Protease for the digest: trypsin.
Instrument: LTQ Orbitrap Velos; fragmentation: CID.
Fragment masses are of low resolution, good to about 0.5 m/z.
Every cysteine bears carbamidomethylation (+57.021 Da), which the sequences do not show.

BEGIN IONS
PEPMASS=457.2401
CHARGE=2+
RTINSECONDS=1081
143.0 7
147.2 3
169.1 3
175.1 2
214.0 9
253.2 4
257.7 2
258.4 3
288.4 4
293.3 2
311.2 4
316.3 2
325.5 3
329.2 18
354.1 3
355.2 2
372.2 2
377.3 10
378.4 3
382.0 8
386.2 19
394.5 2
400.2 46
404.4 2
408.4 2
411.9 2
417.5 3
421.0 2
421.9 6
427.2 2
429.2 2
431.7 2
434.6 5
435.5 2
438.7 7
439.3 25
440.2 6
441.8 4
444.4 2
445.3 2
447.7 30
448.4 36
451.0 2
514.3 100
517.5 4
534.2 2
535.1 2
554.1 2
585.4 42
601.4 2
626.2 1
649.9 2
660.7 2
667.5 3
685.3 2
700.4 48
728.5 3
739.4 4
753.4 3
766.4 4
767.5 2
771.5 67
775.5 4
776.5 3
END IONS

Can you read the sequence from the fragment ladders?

At charge 2+, a precursor m/z of 457.2401 gives a neutral mass of 912.466 Da.

Starting from water plus a proton (19.018), the y series reads from the C-terminus:
y1 175.1: +156.1 = R
y2 288.4: +113.3 = L/I
y3 417.5: +129.1 = E
y4 514.3: +96.8 = P
y5 585.4: +71.1 = A
y6 700.4: +115.0 = D
y7 771.5: +71.1 = A
Step from the last y ion to MH+: 142.0 = a mass that would fit A + A

b ions in order from the N-terminus, measured from a proton (1.007):
b2 143.0: +142.0 = a mass that would fit A + A
b3 214.0: +71.0 = A
b4 329.2: +115.2 = D
b5 400.2: +71.0 = A
b? 739.4: +339.2 = an open gap
Mass difference, last b ion to MH+ minus H2O: 156.1 = R

The steps fix {142.0}ADAPELR, where a mass stands for residues that they leave open. Mass does not tell L from I, so L stands for either.

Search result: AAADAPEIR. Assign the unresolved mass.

- AA: calculated 142.074, observed 142.0
Total: 912.466 Da calculated, 912.466 Da from the precursor.

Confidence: confident
Annotated peaks: [(514.3, "y4"), (771.5, "y7"), (700.4, "y6"), (400.2, "b5"), (585.4, "y5"), (448.4, "parent-H2O++"), (386.2, "y7++"), (329.2, "b4"), (377.3, "y7-H2O++"), (214.0, "b3"), (382.0, "b5-H2O"), (143.0, "b2"), (311.2, "b4-H2O"), (739.4, "b8"), (288.4, "y2"), (753.4, "y7-H2O"), (417.5, "y3"), (175.1, "y1")]